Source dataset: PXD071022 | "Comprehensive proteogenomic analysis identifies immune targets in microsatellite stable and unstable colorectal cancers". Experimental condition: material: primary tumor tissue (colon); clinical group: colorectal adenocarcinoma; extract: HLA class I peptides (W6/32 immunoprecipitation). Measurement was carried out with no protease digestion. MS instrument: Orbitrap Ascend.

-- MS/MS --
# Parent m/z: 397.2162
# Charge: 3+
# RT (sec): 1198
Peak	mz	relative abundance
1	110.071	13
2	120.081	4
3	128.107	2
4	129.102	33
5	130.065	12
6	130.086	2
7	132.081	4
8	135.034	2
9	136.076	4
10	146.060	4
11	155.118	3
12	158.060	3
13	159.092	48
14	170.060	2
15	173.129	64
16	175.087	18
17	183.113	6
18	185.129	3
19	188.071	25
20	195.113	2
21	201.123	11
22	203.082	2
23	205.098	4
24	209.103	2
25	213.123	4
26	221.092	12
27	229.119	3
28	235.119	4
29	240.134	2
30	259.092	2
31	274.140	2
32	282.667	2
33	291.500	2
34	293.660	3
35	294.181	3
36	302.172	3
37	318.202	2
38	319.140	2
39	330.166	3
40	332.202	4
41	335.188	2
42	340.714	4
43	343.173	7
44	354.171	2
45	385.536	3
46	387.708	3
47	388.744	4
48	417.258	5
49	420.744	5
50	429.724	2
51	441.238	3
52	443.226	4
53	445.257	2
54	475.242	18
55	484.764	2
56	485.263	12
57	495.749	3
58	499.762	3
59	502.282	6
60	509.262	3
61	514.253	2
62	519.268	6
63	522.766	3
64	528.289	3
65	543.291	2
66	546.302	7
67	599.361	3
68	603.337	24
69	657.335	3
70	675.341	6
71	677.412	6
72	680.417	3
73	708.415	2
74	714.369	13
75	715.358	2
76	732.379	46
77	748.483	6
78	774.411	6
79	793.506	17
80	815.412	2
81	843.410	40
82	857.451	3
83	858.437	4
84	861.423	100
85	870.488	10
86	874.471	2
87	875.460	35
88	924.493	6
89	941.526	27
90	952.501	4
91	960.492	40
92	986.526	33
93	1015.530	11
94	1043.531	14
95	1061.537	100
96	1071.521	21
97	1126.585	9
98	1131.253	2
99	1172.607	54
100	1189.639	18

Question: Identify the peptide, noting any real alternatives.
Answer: KTVEEKRNW (prob. 0.99)

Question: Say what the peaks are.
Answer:
159.092	imm(W)
173.129	internal-TV-CO
183.113	internal-TV-H2O
201.123	internal-TV
205.098	y1
213.123	b2-NH3
229.119	internal-VE
259.092	internal-EE
293.660	y4-NH3²⁺
302.172	y4²⁺
319.140	y2
330.166	internal-TVE
441.238	b4-NH3
475.242	y3
484.764	b8-NH3²⁺
528.289	internal-EKRN
543.291	internal-EEKR
603.337	y4
714.369	y5-H2O
715.358	y5-NH3
732.379	y5
843.410	y6-H2O
861.423	y6
960.492	y7
1043.531	y8-H2O
1061.537	y8
1189.639	p

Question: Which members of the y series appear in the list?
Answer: y1, y2, y3, y4, y5, y6, y7 and y8.

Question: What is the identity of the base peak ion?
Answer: The m/z 1061.537 peak is y8, meaning the last 8 residues (TVEEKRNW), charge 1+.